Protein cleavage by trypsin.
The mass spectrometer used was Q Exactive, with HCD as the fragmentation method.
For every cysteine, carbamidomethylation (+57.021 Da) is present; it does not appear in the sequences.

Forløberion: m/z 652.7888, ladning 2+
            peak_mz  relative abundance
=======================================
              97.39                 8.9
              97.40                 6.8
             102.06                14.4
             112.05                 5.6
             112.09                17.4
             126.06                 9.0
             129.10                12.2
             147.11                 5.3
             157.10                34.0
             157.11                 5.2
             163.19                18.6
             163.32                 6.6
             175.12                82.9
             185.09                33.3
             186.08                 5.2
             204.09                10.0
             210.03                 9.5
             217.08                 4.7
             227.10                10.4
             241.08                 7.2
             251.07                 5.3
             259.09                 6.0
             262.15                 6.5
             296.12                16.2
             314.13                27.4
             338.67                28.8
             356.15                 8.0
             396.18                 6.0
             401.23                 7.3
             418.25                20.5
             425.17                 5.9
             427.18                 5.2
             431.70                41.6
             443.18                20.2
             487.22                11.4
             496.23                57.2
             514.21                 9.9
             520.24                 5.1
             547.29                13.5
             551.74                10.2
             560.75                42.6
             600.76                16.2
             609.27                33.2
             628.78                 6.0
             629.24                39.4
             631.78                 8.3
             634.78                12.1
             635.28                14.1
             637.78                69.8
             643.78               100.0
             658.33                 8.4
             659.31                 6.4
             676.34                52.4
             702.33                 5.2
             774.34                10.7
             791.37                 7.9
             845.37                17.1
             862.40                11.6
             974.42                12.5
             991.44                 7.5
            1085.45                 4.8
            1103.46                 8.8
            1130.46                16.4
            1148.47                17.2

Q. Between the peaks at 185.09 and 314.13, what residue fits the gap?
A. The observed gap, 129.04, agrees with the residue mass of glutamate (E), 129.04.

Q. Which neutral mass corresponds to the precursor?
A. (m/z − 1.00728) × 2 = 1303.563 Da.

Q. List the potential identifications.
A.
1) SPEEADEESRR: 99%

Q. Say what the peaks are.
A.
| m/z | ion |
|---|---|
| 643.78 | precursor-18(2+) |
| 175.12 | y1 |
| 496.23 | y8(2+) |
| 676.34 | y5 |
| 560.75 | y9(2+) |
| 431.70 | y7(2+) |
| 629.24 | b6 |
| 157.10 | a2 |
| 185.09 | b2 |
| 609.27 | y10(2+) |
| 338.67 | y5(2+) |
| 314.13 | b3 |
| 418.25 | y3 |
| 443.18 | b4 |
| 112.09 | imm. R-17 |
| 845.37 | y7-17 |
| 1130.46 | b10 |
| 296.12 | b3-18 |
| 600.76 | y10-17(2+) |
| 102.06 | imm. E |
| 547.29 | y4 |
| 974.42 | y8-17 |
| 862.40 | y7 |
| 487.22 | y8-18(2+) |
| 774.34 | y6-17 |
| 227.10 | int. PE |
| 551.74 | y9-18(2+) |
| 514.21 | b5 |
| 1103.46 | y9-17 |
| 658.33 | y5-18 |
| 356.15 | int. PEE |
| 791.37 | y6 |
| 991.44 | y8 |
| 401.23 | y3-17 |
| 241.08 | int. EE-18 |
| 659.31 | y5-17 |
| 396.18 | y6(2+) |
| 259.09 | int. EE |
| 425.17 | b4-18 |
| 427.18 | int. PEEA |
| 157.11 | y1-18 |
| 217.08 | int. ES |

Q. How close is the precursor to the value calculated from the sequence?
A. That is an error of -0.8 ppm, since the calculated m/z is 652.7893.

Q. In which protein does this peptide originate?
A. Asparagine synthetase [glutamine-hydrolyzing] (PLOB_00033941, A0ABN8P4I4), residues 861 to 871.

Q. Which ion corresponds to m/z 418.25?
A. m/z 418.25 is assigned as y3, that is, the last 3 residues (SRR), charge 1+.

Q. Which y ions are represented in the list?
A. y1, y3, y4, y5, y6, y7, y8, y9 and y10.